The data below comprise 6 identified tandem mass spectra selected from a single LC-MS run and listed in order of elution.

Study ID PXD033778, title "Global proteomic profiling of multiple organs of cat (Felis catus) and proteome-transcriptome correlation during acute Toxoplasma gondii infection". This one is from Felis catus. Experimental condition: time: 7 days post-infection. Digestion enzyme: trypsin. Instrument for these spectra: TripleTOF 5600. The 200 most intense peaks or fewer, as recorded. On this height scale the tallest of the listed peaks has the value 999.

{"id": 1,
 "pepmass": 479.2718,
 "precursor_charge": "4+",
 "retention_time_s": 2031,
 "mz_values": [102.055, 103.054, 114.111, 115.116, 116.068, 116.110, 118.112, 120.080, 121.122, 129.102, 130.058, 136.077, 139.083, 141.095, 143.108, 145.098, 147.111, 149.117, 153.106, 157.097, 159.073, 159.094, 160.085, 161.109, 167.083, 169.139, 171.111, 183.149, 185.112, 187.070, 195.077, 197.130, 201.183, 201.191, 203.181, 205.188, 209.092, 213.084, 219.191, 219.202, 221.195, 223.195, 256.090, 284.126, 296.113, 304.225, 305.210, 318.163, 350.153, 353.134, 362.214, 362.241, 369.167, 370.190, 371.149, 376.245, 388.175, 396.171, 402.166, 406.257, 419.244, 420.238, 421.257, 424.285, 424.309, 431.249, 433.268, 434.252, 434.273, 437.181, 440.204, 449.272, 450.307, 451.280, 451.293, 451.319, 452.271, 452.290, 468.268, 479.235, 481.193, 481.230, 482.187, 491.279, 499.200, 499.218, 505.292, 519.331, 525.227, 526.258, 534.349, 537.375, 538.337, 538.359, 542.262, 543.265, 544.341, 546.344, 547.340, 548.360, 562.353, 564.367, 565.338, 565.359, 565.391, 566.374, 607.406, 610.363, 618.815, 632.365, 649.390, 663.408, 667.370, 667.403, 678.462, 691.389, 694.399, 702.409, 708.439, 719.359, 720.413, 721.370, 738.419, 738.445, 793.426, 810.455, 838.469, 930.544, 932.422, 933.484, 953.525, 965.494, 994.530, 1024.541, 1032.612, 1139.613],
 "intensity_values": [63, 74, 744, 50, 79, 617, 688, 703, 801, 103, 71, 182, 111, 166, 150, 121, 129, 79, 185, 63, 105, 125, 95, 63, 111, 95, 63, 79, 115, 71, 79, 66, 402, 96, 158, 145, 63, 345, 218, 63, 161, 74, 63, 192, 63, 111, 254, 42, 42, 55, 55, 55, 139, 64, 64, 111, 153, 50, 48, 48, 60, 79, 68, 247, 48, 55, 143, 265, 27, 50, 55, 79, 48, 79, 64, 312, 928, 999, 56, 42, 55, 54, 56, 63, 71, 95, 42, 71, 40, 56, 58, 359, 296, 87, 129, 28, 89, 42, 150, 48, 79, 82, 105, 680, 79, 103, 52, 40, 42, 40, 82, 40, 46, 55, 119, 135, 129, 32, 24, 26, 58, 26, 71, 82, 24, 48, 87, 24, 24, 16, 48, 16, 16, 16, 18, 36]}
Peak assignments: 451.319 is y1 +K[iTRAQ8plex]; 538.359 is y2 +S; 362.241 is b1 +[iTRAQ8plex]-G; 449.272 is b2 +S; 562.353 is b3 +L; 691.389 is b4 +E; 838.469 is b5 +F; 431.249 is b2-H2O; 544.341 is b3-H2O; 534.349 is a3; 663.408 is a4; 102.055 is imm. E; 114.111 is tag reporter; 115.116 is tag reporter; 116.110 is tag reporter; 118.112 is tag reporter; 121.122 is tag reporter
First choice: [iTRAQ8plex]-GSLEFPVGDAVSK[iTRAQ8plex]
Confidence in the match: fairly confident, 90%
Lower-ranked matches: none close
Precursor mass error: -7.2 ppm | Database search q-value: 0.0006

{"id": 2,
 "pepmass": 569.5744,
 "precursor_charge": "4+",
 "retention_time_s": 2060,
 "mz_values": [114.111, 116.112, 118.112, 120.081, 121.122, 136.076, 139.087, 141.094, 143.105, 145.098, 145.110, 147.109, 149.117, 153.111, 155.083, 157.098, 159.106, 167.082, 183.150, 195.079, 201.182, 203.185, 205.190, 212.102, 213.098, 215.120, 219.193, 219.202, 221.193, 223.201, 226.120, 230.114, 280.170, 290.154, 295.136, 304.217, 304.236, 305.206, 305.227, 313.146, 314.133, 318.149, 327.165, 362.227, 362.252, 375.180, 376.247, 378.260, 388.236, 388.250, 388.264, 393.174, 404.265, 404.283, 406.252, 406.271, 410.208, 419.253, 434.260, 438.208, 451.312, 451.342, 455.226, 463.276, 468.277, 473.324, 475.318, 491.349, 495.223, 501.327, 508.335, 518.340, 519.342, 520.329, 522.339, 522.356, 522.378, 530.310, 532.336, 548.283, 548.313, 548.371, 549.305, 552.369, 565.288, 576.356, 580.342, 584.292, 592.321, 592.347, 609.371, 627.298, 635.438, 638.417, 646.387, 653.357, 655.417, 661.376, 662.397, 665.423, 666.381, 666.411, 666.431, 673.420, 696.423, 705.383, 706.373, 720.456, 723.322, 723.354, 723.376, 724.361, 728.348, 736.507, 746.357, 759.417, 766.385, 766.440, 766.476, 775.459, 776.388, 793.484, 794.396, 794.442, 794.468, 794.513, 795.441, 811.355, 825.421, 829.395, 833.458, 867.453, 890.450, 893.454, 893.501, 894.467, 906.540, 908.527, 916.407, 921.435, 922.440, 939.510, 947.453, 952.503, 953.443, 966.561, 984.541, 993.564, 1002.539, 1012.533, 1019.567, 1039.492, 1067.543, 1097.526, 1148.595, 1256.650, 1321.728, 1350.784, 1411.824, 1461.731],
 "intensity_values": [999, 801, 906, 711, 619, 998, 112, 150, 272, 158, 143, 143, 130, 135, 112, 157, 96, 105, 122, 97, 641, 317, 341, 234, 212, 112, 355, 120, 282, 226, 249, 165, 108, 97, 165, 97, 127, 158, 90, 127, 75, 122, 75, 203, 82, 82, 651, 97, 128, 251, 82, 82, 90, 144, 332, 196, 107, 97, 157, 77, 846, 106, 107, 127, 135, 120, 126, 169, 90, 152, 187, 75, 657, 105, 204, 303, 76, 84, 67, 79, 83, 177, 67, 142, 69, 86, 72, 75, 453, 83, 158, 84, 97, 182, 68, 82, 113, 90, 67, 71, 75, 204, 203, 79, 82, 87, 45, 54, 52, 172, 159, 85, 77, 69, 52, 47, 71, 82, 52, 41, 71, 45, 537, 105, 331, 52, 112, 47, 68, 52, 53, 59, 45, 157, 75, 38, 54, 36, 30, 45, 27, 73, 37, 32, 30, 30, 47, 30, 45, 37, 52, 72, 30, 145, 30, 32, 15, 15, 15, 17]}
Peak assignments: 451.312 is y1 +K[iTRAQ8plex]; 522.356 is y2 +A; 635.438 is y3 +L; 519.342 is b2 +[iTRAQ8plex]-TL; 666.411 is b3 +F; 794.468 is b4 +Q; 501.327 is b2-H2O; 378.260 is a1; 491.349 is a2; 638.417 is a3; 766.476 is a4; 212.102 is int. TGA-H2O; 230.114 is int. TGA; 327.165 is int. PQT; 393.174 is int. YQT; 455.226 is int. QPQT; 136.076 is imm. Y; 114.111 is tag reporter; 116.112 is tag reporter; 118.112 is tag reporter; 121.122 is tag reporter
First choice: [iTRAQ8plex]-TLFQPQTGAYQTLAK[iTRAQ8plex]
Confidence in the match: fairly confident, 90%
Lower-ranked matches: none close
Precursor mass error: -6.5 ppm | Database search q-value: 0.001

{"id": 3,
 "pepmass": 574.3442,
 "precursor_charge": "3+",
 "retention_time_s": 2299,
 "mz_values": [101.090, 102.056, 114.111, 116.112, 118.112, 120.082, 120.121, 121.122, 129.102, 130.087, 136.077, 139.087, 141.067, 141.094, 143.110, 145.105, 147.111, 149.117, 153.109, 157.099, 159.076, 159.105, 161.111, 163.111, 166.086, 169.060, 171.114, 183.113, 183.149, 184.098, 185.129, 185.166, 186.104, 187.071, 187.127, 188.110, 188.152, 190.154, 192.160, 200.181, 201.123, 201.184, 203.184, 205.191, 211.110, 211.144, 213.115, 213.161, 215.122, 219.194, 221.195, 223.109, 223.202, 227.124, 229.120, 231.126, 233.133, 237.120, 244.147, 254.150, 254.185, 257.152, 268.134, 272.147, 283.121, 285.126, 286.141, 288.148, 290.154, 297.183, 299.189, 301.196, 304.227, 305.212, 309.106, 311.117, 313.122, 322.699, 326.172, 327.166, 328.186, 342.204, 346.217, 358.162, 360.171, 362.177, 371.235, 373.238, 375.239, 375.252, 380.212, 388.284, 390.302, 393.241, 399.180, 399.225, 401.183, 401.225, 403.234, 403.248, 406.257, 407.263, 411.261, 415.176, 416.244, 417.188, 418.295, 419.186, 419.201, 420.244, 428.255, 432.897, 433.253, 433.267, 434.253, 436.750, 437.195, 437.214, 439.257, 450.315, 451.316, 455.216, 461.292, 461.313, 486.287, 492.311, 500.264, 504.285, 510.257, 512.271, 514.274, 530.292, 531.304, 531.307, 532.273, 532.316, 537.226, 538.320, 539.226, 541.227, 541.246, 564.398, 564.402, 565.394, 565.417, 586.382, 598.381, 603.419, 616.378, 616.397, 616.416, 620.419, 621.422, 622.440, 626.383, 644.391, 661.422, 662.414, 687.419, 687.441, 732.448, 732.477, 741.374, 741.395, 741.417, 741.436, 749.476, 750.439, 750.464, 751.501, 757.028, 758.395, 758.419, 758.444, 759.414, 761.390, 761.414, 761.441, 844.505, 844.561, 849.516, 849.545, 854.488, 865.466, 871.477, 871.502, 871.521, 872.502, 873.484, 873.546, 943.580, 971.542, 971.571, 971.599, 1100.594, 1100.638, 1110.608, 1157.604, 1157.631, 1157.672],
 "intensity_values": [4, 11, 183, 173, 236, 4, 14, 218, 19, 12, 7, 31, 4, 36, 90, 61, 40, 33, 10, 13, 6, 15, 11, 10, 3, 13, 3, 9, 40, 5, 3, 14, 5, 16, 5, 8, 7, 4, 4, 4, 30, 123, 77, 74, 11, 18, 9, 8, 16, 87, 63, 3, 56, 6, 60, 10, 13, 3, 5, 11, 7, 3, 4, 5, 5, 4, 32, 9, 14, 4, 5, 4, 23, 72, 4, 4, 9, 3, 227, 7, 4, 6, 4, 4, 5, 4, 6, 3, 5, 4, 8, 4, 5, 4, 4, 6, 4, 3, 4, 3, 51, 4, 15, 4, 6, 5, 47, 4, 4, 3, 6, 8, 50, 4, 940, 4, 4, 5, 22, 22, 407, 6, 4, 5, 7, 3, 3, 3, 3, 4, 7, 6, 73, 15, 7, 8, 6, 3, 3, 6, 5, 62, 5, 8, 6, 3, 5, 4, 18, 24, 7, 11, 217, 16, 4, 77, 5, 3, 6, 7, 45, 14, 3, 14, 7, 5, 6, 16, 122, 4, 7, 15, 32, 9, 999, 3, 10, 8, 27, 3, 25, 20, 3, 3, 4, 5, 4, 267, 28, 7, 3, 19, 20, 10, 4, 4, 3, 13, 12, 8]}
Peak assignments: 451.316 is y1 +K[iTRAQ8plex]; 564.398 is y2 +I; 621.422 is y3 +G; 750.464 is y4 +E; 434.253 is b1 +[iTRAQ8plex]-E; 531.307 is b2 +P; 644.391 is b3 +I; 759.414 is b4 +D; 872.502 is b5 +I; 971.571 is b6 +V; 1157.631 is b8 +EG; 732.448 is y4-H2O; 626.383 is b3-H2O; 854.488 is b5-H2O; 406.257 is a1; 616.397 is a3; 844.505 is a5; 159.076 is int. EG-CO; 169.060 is int. EG-H2O; 171.114 is int. GI; 183.149 is int. PI-CO; 185.166 is int. IV-CO; 187.071 is int. EG; 201.123 is int. ID-CO; 211.144 is int. PI; 213.161 is int. IV; 229.120 is int. ID; 286.141 is int. VEG; 326.172 is int. PID; 328.186 is int. DIV; 399.225 is int. IVEG; 439.257 is int. PIDI; 538.320 is int. PIDIV; 305.212 is intact tag; 114.111 is tag reporter; 116.112 is tag reporter; 118.112 is tag reporter; 120.121 is tag reporter; 121.122 is tag reporter; 407.263 is a1 isotope; 532.316 is b2 isotope
First choice: [iTRAQ8plex]-EPIDIVEGIK[iTRAQ8plex]
Confidence in the match: confident, 99%
Lower-ranked matches: none close
Precursor mass error: -7.2 ppm | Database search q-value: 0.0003

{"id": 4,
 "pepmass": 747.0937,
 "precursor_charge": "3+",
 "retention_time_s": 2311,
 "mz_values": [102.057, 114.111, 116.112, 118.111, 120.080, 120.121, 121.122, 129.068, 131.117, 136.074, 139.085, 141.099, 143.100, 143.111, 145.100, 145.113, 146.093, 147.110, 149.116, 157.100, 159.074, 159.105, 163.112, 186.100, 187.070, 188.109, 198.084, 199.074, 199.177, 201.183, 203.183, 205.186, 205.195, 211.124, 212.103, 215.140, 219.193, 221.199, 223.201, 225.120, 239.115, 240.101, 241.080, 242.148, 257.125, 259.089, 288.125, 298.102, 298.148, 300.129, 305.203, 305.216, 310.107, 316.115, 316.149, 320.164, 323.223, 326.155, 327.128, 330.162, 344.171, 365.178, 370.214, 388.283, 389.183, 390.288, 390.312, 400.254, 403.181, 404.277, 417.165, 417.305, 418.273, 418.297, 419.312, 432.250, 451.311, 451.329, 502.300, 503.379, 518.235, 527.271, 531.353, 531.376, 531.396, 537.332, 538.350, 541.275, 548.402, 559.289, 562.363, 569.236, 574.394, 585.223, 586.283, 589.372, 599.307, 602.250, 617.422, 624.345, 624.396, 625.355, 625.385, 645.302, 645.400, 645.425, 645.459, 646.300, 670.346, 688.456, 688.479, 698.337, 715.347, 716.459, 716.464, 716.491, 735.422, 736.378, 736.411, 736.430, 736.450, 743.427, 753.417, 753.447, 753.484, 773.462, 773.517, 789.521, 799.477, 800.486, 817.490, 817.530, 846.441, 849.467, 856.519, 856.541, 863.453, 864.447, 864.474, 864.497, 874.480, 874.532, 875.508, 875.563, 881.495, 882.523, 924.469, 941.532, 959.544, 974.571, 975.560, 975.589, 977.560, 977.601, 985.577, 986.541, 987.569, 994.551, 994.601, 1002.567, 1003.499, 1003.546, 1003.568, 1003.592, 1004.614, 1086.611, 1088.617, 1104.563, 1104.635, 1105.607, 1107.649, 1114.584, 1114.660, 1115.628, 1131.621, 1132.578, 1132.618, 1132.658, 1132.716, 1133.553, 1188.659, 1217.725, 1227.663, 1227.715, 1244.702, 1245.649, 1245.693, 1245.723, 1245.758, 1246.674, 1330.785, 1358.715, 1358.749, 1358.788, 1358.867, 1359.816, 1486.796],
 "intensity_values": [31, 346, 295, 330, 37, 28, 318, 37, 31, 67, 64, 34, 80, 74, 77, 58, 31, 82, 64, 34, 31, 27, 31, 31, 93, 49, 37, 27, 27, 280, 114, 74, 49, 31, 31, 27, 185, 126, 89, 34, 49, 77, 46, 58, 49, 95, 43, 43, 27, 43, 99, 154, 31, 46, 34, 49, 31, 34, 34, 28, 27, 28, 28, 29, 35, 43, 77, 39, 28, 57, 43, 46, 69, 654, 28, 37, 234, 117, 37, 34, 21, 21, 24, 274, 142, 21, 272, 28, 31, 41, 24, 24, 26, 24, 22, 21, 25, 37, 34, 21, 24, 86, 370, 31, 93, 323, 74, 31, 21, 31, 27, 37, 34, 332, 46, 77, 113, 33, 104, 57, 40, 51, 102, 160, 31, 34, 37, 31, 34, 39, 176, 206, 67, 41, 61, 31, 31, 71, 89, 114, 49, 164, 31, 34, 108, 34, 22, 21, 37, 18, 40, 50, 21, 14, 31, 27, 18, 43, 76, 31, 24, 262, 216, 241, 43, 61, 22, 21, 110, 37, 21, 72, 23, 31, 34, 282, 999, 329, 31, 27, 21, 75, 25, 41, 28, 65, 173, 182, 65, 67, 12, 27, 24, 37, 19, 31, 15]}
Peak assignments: 451.311 is y1 +K[iTRAQ8plex]; 538.350 is y2 +S; 625.385 is y3 +S; 753.447 is y4 +Q; 881.495 is y5 +Q; 994.601 is y6 +I; 1107.649 is y7 +I; 418.297 is b1 +[iTRAQ8plex]-I; 531.376 is b2 +L; 645.425 is b3 +N; 716.459 is b4 +A; 874.532 is b6 +TG; 1003.568 is b7 +E; 1132.618 is b8 +E; 1245.693 is b9 +I; 1358.788 is b10 +I; 735.422 is y4-H2O; 736.411 is y4-NH3; 864.474 is y5-NH3; 432.250 is y5-H2O++; 977.560 is y6-NH3; 753.417 is y11-H2O++; 846.441 is y13-NH3++; 800.486 is b5-NH3; 856.519 is b6-H2O; 985.577 is b7-H2O; 986.541 is b7-NH3; 1114.584 is b8-H2O; 503.379 is a2; 617.422 is a3; 1330.785 is a10; 187.070 is int. GE; 242.148 is int. IQ; 257.125 is int. QQ; 298.102 is int. GEE-H2O; 316.115 is int. GEE; 114.111 is tag reporter; 116.112 is tag reporter; 118.111 is tag reporter; 120.121 is tag reporter; 121.122 is tag reporter; 736.430 is y4-H2O isotope
First choice: [iTRAQ8plex]-ILNATGEEIIQQSSK[iTRAQ8plex]
Confidence in the match: confident, 99%
Lower-ranked matches: none close
Precursor mass error: -3.9 ppm | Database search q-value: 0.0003

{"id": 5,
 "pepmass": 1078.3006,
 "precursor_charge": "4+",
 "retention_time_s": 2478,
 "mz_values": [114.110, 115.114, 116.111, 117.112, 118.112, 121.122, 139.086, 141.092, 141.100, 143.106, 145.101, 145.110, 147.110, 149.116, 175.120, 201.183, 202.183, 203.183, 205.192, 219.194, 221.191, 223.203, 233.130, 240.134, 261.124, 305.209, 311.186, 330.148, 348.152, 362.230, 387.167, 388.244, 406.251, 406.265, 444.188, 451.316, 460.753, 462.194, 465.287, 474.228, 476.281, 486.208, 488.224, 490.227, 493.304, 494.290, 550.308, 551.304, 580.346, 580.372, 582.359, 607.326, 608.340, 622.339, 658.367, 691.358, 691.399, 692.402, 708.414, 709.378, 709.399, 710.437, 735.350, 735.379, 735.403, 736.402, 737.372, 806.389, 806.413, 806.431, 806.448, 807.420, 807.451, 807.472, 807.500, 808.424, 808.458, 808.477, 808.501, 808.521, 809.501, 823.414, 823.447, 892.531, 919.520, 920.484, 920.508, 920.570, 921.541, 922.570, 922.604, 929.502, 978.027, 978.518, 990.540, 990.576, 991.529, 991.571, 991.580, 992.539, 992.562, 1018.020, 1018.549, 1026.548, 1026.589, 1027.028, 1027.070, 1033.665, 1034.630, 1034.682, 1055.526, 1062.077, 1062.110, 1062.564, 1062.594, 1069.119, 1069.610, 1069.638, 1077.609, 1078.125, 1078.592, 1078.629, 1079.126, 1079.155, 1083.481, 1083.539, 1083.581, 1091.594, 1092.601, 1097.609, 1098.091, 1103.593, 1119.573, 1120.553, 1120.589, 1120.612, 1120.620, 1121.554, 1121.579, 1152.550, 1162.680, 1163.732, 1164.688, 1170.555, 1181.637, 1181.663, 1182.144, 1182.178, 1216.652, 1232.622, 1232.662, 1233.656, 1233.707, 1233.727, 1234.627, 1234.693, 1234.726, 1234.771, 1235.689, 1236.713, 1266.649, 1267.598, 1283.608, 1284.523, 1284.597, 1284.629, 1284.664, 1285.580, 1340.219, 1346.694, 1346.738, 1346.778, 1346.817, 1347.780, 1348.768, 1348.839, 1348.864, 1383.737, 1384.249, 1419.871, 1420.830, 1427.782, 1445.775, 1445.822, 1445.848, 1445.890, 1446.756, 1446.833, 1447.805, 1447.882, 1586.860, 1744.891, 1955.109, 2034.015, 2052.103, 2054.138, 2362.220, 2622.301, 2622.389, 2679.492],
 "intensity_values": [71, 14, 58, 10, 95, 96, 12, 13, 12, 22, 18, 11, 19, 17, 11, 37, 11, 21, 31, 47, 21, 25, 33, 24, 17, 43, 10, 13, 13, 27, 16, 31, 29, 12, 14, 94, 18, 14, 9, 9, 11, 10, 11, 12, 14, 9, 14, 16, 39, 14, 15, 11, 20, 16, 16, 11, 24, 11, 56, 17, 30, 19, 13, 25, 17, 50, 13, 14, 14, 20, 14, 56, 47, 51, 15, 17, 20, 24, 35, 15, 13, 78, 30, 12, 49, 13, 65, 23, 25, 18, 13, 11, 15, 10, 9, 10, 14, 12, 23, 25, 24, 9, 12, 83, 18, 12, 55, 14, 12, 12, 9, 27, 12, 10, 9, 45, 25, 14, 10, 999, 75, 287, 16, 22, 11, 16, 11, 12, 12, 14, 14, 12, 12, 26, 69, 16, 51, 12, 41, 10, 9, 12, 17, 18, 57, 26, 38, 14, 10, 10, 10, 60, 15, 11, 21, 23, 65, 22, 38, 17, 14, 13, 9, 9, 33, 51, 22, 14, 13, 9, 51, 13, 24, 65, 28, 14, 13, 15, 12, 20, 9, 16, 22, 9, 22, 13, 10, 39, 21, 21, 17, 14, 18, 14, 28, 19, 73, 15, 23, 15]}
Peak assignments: 175.120 is y1 +R; 658.367 is y5; 1586.860 is y13; 1744.891 is y15 +SA; 929.502 is y16++ +L; 978.027 is y17++ +P; 2052.103 is y18 +P; 1026.548 is y18++; 1062.077 is y19++ +A; 1097.609 is y20++ +A; 2362.220 is y22 +PA; 1181.637 is y22++; 2622.389 is y24 +PY; 1340.219 is y25++ +G; 1383.737 is y26++ +S; 362.230 is b1 +[iTRAQ8plex]-G; 622.339 is b3 +PY; 709.378 is b4 +S; 823.414 is b5 +N; 920.484 is b6 +P; 1083.539 is b7 +Y; 1170.555 is b8 +S; 1284.629 is b9 +N; 736.402 is y12-H2O++; 920.508 is y16-H2O++; 691.358 is b4-H2O; 806.389 is b5-NH3; 1152.550 is b8-H2O; 1267.598 is b9-NH3; 240.134 is int. PAA; 348.152 is int. PYS; 462.194 is int. PYSN; 114.110 is tag reporter; 115.114 is tag reporter; 116.111 is tag reporter; 117.112 is tag reporter; 118.112 is tag reporter; 121.122 is tag reporter; 1182.144 is y22++ isotope; 1384.249 is y26++ isotope
First choice: [iTRAQ8plex]-GPYSNPYSNPYSGPYPAAAPPLSAPNYPTISRPLIC[Carbamidomethyl]R
Confidence in the match: fairly confident, 90%
Lower-ranked matches: none close
Precursor mass error: +3.7 ppm | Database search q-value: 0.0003

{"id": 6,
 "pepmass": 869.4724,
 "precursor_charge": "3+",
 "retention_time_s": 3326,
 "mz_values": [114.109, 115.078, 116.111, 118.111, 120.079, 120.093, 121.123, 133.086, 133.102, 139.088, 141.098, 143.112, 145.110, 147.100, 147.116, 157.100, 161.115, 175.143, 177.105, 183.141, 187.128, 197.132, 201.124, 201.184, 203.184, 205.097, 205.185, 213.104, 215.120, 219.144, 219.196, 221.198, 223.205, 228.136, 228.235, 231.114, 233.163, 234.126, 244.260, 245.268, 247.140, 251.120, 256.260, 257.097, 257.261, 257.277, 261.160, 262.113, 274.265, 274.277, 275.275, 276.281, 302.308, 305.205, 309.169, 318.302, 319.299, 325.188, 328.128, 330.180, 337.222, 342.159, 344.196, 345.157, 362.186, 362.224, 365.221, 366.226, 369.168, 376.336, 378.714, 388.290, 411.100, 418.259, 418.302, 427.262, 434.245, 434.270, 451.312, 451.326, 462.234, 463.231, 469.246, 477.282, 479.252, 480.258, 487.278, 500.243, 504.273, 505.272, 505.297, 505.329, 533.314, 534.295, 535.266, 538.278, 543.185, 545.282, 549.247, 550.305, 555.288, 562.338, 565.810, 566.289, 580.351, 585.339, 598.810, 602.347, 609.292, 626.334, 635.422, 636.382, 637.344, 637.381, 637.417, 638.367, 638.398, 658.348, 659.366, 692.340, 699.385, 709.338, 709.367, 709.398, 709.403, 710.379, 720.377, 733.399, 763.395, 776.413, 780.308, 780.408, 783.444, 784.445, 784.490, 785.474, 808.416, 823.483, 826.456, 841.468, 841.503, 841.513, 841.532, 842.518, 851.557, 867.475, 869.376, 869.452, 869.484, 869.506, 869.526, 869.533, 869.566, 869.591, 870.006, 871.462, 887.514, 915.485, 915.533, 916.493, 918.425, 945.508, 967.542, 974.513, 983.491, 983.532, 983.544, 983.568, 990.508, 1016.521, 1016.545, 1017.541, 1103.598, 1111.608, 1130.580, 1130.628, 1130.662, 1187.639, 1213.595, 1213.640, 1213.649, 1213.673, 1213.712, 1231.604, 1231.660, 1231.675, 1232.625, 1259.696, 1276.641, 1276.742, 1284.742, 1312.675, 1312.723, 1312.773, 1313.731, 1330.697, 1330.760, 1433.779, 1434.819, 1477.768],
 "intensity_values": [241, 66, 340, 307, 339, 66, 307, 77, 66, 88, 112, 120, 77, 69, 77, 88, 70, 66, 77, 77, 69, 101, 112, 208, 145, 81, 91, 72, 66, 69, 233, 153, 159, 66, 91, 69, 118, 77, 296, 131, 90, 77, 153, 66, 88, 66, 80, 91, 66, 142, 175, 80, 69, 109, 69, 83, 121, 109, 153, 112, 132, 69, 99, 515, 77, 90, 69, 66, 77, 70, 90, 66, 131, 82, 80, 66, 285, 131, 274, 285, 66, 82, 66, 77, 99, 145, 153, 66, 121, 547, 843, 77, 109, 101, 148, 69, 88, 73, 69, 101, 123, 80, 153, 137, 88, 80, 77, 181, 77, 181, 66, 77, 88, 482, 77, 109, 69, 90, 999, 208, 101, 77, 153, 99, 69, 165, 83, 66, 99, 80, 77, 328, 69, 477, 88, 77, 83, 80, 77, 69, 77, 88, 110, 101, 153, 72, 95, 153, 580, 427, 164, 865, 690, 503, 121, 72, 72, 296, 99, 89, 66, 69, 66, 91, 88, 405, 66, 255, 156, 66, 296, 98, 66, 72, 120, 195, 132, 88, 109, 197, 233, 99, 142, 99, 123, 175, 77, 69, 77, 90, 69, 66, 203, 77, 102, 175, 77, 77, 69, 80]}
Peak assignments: 451.312 is y1 +K[iTRAQ8plex]; 580.351 is y2 +E; 637.381 is y3 +G; 784.445 is y4 +F; 915.485 is y5 +M; 1016.545 is y6 +T; 974.513 is y14++; 505.297 is b2 +[iTRAQ8plex]-EA; 602.347 is b3 +P; 659.366 is b4 +G; 983.532 is b7 +PIN; 1130.628 is b8 +F; 1231.660 is b9 +T; 1477.768 is b11 +VF; 562.338 is y2-H2O; 1111.608 is y7-H2O; 487.278 is b2-H2O; 1213.649 is b9-H2O; 1312.723 is b10-H2O; 325.188 is int. PIN; 365.221 is int. PGPI; 462.234 is int. NFTV; 114.109 is tag reporter; 116.111 is tag reporter; 118.111 is tag reporter; 916.493 is y5 isotope; 1017.541 is y6 isotope; 1313.731 is b10-H2O isotope
First choice: [iTRAQ8plex]-EAPGPINFTVFLTMFGEK[iTRAQ8plex]
Confidence in the match: confident, 99%
Lower-ranked matches: none close
Precursor mass error: -4.7 ppm | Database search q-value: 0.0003